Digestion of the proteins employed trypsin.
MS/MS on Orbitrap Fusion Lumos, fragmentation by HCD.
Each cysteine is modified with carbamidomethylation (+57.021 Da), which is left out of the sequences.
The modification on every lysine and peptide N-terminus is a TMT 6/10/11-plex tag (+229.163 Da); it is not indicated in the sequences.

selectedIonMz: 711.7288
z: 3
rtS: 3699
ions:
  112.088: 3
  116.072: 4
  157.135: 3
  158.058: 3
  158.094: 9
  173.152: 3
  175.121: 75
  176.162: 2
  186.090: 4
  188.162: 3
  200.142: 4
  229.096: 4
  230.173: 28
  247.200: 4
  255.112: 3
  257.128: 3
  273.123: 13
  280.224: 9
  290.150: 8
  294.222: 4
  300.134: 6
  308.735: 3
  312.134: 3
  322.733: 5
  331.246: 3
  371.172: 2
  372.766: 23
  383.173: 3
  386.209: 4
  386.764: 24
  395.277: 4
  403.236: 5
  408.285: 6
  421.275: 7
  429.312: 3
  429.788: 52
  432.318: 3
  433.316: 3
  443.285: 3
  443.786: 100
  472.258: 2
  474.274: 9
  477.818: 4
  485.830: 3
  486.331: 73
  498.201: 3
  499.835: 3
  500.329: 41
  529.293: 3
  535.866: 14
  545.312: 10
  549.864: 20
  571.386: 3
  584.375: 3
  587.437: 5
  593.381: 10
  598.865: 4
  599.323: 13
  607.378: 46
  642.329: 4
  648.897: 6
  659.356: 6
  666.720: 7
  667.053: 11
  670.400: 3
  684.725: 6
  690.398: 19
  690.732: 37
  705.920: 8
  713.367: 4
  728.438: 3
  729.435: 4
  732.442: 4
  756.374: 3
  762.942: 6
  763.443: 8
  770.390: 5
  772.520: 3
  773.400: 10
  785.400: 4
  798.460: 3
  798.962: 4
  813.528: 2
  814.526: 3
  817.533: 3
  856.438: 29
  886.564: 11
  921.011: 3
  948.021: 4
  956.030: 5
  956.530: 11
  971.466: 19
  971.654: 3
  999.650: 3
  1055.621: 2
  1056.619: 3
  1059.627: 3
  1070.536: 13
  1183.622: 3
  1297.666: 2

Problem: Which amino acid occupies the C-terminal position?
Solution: It is arginine (R).

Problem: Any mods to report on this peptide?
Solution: Yes. Present: oxidation on M8.

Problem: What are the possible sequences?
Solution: KGQNIVDM(+15.99)NNAAIDR - very strong, 99%

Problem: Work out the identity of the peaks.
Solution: imm(R-NH3) = 112.088, y1-NH3+ = 158.094, y1+ = 175.121, int(GQ) = 186.090, int(NN) = 229.096, intact tag = 230.173, int(NAA) = 257.128, y2-NH3+ = 273.123, y2+ = 290.150, b1++ = 294.222, int(GQN) = 300.134, b2++ = 322.733, int(NNAA) = 371.172, y3-NH3+ = 386.209, b3++ = 386.764, y3+ = 403.236, b4++ = 443.786, y4+ = 474.274, b5++ = 500.329, y5+ = 545.312, b6++ = 549.864, b1+ = 587.437, b7-NH3++ = 598.865, b7++ = 607.378, y6-NH3+ = 642.329, y6+ = 659.356, p-CH4SO+++ = 690.398, p-CH4SO+++ isotope = 690.732, y7-NH3+ = 756.374, b3+ = 772.520, y7+ = 773.400, y8-CH4SO+ = 856.438, b4+ = 886.564, y9-CH4SO+ = 971.466, a5+ = 971.654, b5+ = 999.650, y10-CH4SO+ = 1070.536, y11-CH4SO+ = 1183.622, y12-CH4SO+ = 1297.666

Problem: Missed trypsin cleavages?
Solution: Missed after K1; count 1.

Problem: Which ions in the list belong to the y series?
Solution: y1, y2, y3, y4, y5, y6 and y7.

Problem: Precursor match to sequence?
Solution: Theoretical m/z = 711.7211, thus error = +10.9 ppm.